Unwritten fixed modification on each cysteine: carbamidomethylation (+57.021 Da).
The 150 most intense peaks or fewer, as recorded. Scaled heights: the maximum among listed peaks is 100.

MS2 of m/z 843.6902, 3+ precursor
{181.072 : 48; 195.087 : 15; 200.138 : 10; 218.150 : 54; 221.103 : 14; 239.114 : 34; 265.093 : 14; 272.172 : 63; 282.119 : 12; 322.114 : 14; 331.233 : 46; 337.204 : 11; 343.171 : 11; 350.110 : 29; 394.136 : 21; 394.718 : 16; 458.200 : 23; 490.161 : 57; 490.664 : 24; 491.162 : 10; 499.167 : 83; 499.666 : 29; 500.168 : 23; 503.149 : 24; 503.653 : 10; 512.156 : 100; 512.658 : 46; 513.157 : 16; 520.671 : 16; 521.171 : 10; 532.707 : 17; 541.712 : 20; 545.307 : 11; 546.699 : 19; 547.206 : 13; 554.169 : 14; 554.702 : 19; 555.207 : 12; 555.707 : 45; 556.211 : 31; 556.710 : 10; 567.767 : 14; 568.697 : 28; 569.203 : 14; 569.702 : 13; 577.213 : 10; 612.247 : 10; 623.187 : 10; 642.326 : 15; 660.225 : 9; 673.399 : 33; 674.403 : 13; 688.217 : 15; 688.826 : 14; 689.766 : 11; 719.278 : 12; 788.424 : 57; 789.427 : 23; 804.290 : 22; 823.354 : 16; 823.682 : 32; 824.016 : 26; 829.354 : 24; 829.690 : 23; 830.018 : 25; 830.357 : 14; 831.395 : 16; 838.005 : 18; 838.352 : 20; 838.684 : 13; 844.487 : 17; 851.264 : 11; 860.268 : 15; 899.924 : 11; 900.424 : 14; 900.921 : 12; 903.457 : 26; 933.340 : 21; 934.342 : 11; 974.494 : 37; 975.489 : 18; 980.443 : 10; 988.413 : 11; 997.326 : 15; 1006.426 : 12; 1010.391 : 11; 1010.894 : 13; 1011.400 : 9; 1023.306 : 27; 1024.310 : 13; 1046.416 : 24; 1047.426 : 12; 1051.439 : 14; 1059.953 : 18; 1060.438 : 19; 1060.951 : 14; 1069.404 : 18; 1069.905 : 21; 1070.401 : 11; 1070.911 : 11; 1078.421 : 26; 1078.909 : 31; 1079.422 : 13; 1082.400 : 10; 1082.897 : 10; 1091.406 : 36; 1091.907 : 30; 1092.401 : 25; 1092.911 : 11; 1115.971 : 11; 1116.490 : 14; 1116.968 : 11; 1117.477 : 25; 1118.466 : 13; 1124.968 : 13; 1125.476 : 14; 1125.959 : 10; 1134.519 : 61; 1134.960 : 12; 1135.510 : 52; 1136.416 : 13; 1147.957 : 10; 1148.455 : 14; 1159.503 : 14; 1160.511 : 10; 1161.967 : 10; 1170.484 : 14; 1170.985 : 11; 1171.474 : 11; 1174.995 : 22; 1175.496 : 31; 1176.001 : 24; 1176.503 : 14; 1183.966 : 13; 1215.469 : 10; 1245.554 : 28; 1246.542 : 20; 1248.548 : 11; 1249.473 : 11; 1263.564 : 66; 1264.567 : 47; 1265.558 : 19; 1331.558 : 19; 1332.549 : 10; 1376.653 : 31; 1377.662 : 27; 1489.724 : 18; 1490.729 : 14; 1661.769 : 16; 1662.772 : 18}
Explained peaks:
181.072,b1+
200.138,y2-H2O+
218.150,y2+
282.119,b2+
331.233,y3+
337.204,y6++
343.171,internal DRA
394.718,y7++
458.200,internal ADDR
520.671,b8++
521.171,b8++ iso1
567.767,y10++
577.213,b9++
673.399,y6+
674.403,y6+ iso1
688.826,y12++
788.424,y7+
789.427,y7+ iso1
831.395,y15++
838.005,precursor-NH3+++
899.924,y16++
900.424,y16++ iso1
900.921,y16++ iso2
903.457,y8+
974.494,y9+
975.489,y9+ iso1
1051.439,y18-NH3++
1059.953,y18++
1091.406,b18-NH3++
1091.907,b18-NH3++ iso1
1092.401,b18-NH3++ iso2
1092.911,b18-NH3++ iso3
1115.971,y19-NH3++
1117.477,y10-NH3+
1134.519,y10+
1147.957,b19-NH3++
1148.455,b19-NH3++ iso1
1174.995,y20++
1175.496,y20++ iso1
1176.001,y20++ iso2
1176.503,y20++ iso3
1245.554,y11-H2O+
1246.542,y11-NH3+
1263.564,y11+
1264.567,y11+ iso1
1376.653,y12+
1377.662,y12+ iso1
1489.724,y13+
1490.729,y13+ iso1
1661.769,y15+
1662.772,y15+ iso1
Best match: (carb)-HTECCHGDLLECADDRADLAK
Est. probability: 99%
Alternatives: nothing close
Formula: C99H157N33O39S3 | Monoisotopic mass: 2528.0479 Da | Precursor mass error: +0.4 ppm | Share of listed intensity explained: 39% | Bond coverage: 15 of 20

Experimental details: Organism(s): Homo sapiens. Recorded for this sample: material: lung tissue; clinical group: lung squamous cell carcinoma tumor; method: label-free LC-MS/MS, Q Exactive, basic reversed-phase fractionation; fraction: bRPLC fraction 01. Peptides were fragmented with HCD.